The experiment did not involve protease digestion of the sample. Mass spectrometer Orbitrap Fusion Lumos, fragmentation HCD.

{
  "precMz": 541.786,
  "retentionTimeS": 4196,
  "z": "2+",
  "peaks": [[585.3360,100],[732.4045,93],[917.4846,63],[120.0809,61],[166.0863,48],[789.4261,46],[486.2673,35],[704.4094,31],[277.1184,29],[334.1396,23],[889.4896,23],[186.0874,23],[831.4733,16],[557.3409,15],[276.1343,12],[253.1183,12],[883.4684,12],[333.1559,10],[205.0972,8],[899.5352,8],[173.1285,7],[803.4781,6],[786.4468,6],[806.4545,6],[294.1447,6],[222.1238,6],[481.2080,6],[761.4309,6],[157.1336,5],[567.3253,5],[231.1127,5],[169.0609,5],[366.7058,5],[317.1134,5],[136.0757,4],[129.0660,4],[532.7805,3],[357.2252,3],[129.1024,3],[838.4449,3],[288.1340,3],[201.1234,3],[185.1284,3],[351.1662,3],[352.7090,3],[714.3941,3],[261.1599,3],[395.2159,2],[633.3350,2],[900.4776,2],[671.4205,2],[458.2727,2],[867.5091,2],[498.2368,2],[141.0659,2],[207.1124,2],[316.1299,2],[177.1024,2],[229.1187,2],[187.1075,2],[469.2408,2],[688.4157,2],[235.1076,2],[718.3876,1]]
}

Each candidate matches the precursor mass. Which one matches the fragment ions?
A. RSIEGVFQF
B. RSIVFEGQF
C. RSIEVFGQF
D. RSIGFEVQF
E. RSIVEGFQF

The peptide is RSIEVFGQF (C). Series b and y, matched ions: 7 for A, 9 for B, 12 for C, 6 for D and 8 for E.

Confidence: 0.99
Explained peaks:
  120.0809 imm F
  166.0863 y1
  173.1285 internal SI-CO
  177.1024 internal FG-CO
  186.0874 internal GQ
  201.1234 internal SI
  205.0972 internal FG
  229.1187 internal EV
  276.1343 y2-H2O
  277.1184 y2-NH3
  294.1447 y2
  333.1559 y3-H2O
  334.1396 y3-NH3
  351.1662 y3
  357.2252 b3
  366.7058 b6++
  395.2159 b7++
  458.2727 a4
  469.2408 b4-NH3
  481.2080 y4-NH3
  486.2673 b4
  498.2368 y4
  532.7805 parent-H2O++
  557.3409 a5
  567.3253 b5-H2O
  585.3360 b5
  704.4094 a6
  714.3941 b6-H2O
  732.4045 b6
  761.4309 a7
  789.4261 b7
  889.4896 a8
  917.4846 b8